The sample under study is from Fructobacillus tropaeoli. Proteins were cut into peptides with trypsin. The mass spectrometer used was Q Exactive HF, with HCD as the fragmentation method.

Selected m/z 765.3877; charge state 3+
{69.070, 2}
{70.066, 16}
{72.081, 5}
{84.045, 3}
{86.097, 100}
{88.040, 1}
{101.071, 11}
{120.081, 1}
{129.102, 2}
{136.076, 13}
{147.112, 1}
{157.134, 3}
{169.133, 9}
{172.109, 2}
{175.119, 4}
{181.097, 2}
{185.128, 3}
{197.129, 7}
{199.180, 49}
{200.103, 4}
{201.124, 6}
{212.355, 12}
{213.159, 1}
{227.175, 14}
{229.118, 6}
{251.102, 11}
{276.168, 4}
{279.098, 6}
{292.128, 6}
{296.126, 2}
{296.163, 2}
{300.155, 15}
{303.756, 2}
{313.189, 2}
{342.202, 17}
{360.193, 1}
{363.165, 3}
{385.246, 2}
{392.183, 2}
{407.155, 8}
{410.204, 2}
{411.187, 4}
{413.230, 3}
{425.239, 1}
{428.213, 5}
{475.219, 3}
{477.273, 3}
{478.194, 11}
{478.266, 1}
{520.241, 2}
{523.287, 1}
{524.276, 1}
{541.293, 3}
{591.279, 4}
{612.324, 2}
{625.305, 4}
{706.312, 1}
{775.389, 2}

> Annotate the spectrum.
  175.119 y1
  276.168 y2
  413.230 y3
  541.293 y4
  612.324 y5
  775.389 y6
  625.305 y10²⁺
  227.175 b2
  342.202 b3
  199.180 a2
  157.134 AI-CO internal
  169.133 PV-CO internal
  172.109 QA-CO internal
  185.128 AI internal
  197.129 PV internal
  200.103 QA internal
  201.124 ID-CO internal
  229.118 ID internal
  251.102 DY-CO internal
  279.098 DY internal
  292.128 YQ internal
  300.155 AID internal
  313.189 QAI internal
  360.193 PVY internal
  392.183 IDY internal
  407.155 DYQ internal
  425.239 DIPV internal
  428.213 QAID internal
  475.219 PVYD internal
  478.194 DYQA internal
  520.241 IDYQ internal
  70.066 imm P
  72.081 imm V
  84.045 imm Q-NH3
  86.097 imm L/I
  88.040 imm D
  101.071 imm Q
  136.076 imm Y

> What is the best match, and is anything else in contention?
LIDYQAIDIPVYDYAQHTR - 99%

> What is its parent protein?
Uridine kinase (udk, A0ABM9MZ21), residues 77 to 95.